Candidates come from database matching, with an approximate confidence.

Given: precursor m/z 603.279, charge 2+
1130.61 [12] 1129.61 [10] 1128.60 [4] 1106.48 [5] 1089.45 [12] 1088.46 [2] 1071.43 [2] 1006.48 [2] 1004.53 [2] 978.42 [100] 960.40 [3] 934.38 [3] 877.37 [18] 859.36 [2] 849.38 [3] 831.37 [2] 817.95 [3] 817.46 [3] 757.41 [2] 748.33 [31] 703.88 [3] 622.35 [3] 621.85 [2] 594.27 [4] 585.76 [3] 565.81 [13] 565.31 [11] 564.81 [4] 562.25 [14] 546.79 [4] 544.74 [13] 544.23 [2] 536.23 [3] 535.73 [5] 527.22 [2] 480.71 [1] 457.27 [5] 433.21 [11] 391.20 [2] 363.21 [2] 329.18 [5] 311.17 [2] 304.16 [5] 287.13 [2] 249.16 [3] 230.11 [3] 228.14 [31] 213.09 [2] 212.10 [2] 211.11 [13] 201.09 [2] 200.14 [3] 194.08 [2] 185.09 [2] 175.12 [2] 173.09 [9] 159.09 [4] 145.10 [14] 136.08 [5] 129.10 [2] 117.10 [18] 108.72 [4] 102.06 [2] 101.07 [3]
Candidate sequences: {"VQTEWEERE": 0.99}
PTMs: none | Formula: C51H76N14O20 | Bonds covered: 7 of 8 | Protein: Biotin attachment protein (DVU_2224, Q729X3)
Ion assignments: y7 at 978.42; y5 at 748.33; b2 at 228.14; y6 at 877.37; y4 at 562.25; b2-NH3 at 211.11; y8-H2O^2+ at 544.74; y8-NH3 at 1089.45; y3 at 433.21; y2 at 304.16; y8 at 1106.48; b3 at 329.18; parent-H2O^2+ at 594.27; W immonium at 159.09; y7-H2O at 960.40; a2 at 200.14; Q immonium at 101.07; QT internal at 230.11; y6-H2O at 859.36; b3-H2O at 311.17; y8-H2O at 1088.46; y2-NH3 at 287.13; E immonium at 102.06; y4-H2O at 544.23; QT-H2O internal at 212.10; y7-H2O^2+ at 480.71

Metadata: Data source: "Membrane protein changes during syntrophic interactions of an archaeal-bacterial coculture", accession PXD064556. Species listed for the study: Nitratidesulfovibrio vulgaris str. Hildenborough and Methanococcus maripaludis S2. Experimental condition: material: whole cells; medium: CCMA medium, anaerobic, 37 °C; time: stationary phase. The digest was prepared with trypsin. Spectra from Orbitrap Exploris 480, fragmentation method HCD.